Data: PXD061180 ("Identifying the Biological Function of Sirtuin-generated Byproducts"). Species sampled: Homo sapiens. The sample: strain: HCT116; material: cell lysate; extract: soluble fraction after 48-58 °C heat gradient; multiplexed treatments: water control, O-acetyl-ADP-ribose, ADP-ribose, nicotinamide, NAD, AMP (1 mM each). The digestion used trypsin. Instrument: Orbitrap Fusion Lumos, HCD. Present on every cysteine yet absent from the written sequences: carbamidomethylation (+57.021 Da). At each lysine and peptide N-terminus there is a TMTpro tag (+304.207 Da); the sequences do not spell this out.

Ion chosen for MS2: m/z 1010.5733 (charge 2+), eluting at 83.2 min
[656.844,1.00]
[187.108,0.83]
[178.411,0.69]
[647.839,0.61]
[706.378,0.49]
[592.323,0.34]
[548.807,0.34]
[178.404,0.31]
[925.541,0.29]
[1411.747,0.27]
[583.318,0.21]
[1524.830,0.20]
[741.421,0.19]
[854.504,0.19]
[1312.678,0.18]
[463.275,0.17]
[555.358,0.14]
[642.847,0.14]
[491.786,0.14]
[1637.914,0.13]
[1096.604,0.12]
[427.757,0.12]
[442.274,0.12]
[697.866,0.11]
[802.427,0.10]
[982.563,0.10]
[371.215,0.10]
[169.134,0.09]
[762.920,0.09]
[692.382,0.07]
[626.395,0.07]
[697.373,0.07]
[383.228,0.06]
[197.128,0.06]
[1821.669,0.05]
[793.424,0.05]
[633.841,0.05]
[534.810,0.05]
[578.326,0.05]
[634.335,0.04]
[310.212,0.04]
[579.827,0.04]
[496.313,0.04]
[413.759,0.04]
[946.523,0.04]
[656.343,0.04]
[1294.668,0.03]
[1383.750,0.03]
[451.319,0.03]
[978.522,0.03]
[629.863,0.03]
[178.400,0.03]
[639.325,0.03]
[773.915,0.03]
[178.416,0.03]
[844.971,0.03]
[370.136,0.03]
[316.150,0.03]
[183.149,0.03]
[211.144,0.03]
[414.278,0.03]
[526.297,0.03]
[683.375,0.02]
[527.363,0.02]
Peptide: HIADLAGNSEVILPVPA
ID confidence: 0.99
Lower-ranked matches: nothing close
Modified residues: only the fixed ones
Theoretical neutral mass: 2019.1325 Da
Error: -0.2 ppm
Explained intensity: 71%
Bonds covered: 14 of 16
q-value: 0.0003
Source protein: Alpha-enolase (ENO1, P06733)
Residues the ladder does not order: P14-V15, P16-A17
Matched peaks: y2 at 187.108 | y4 at 383.228 | y5 at 496.313 | b1 at 442.274 | b2 at 555.358 | b3 at 626.395 | b4 at 741.421 | b5 at 854.504 | b6 at 925.541 | b7 at 982.563 | b8 at 1096.604 | b8^2+ at 548.807 | b9^2+ at 592.323 | b10 at 1312.678 | b10^2+ at 656.844 | b11 at 1411.747 | b11^2+ at 706.378 | b12 at 1524.830 | b12^2+ at 762.920 | b13 at 1637.914 | b9-H2O^2+ at 583.318 | b10-H2O at 1294.668 | b10-H2O^2+ at 647.839 | b11-H2O^2+ at 697.373 | b11-NH3^2+ at 697.866 | a1 at 414.278 | a2 at 527.363 | a11 at 1383.750 | int. PV-CO at 169.134 | int. LP-CO at 183.149 | int. PV at 197.128 | int. LP at 211.144 | int. LPV at 310.212 | int. SEV at 316.150